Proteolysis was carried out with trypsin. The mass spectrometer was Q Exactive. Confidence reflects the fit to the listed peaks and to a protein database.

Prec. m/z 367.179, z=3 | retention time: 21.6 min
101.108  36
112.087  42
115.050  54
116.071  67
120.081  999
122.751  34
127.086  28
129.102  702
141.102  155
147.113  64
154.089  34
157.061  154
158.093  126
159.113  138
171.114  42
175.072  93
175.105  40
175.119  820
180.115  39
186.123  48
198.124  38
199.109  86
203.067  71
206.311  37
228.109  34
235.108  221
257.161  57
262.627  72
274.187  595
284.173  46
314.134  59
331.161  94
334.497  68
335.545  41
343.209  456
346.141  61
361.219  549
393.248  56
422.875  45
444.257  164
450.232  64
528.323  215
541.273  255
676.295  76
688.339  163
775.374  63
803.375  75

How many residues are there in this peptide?
A total of 9 residues.

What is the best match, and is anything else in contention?
1. KSDFNM[+15.9949]SVR: confident

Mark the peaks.
a1 101.108
Imm-R-NH3 112.087
Imm-F 120.081
y1-NH3 158.093
internal SD-CO 175.072
y1 175.119
b2-H2O 198.124
b2-NH3 199.109
internal SD 203.067
y2-NH3 257.161
y2 274.187
b3-NH3 314.134
b3 331.161
y3-H2O 343.209
y3 361.219
y4-CH4SO 444.257

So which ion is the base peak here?
m/z 120.081 is due to Imm-F, that is, the immonium ion of phenylalanine.